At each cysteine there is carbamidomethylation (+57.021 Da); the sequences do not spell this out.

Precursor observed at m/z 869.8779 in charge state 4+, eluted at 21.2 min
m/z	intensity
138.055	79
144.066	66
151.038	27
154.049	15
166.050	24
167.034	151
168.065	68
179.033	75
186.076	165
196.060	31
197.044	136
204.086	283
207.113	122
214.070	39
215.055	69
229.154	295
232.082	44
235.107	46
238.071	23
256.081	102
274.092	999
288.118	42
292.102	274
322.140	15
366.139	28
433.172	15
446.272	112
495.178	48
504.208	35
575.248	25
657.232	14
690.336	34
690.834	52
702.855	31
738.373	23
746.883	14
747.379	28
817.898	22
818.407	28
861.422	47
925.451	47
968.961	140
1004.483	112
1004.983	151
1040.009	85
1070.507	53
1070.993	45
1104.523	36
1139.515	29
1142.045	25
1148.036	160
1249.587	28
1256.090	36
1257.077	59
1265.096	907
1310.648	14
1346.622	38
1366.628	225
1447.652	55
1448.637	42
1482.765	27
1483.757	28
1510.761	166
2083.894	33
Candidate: SFSEAASQSTESTERQELDSARL and O-linked sugar of composition HexNAc1Hex1NeuAc2 (+947.323 Da), position not fixed by the fragments
ID confidence: very likely, 90%
Competing matches: none
Observed mass: 3475.482 Da
Assigned peaks:
446.272  y4
702.855  y12²⁺
817.898  y14²⁺
861.422  y15²⁺
925.451  y16²⁺
968.961  y17²⁺
1004.483  y18²⁺
1040.009  y19²⁺
1104.523  y20²⁺
1148.036  y21²⁺
235.107  b2
322.140  b3
2083.894  b19
1139.515  y21-NH3²⁺
433.172  b4-H2O
504.208  b5-H2O
575.248  b6-H2O
207.113  a2
138.055  ox HexNAc fragment
144.066  ox HexNAc fragment
168.065  ox HexNAc-2H2O
186.076  ox HexNAc-H2O
204.086  ox HexNAc
274.092  ox NeuAc-H2O
292.102  ox NeuAc
366.139  ox HexHexNAc
657.232  ox HexHexNAcNeuAc
1265.096  Y0²⁺
1366.628  Y1²⁺
288.118  int(SEA)
818.407  y14²⁺+i
1004.983  y18²⁺+i

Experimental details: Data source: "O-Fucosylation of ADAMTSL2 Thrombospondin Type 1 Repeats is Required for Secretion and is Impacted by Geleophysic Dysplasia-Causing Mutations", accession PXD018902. The sample was prepared from Mus musculus. Ni-NTA-purified ADAMTSL2-Myc-6xHis denatured in urea, reduced with TCEP, alkylated with iodoacetamide, digested with trypsin or chymotrypsin, ZipTip desalted; nano-LC C18 30 min gradient, Q Exactive positive mode, top-10 HCD data-dependent MS/MS. Sample details: strain: HEK293T (expression host); material: purified recombinant ADAMTSL2-Myc-6xHis protein. Protein digestion was performed with chymotrypsin. The peptide ions were fragmented by HCD; the mass spectrometer was Q Exactive.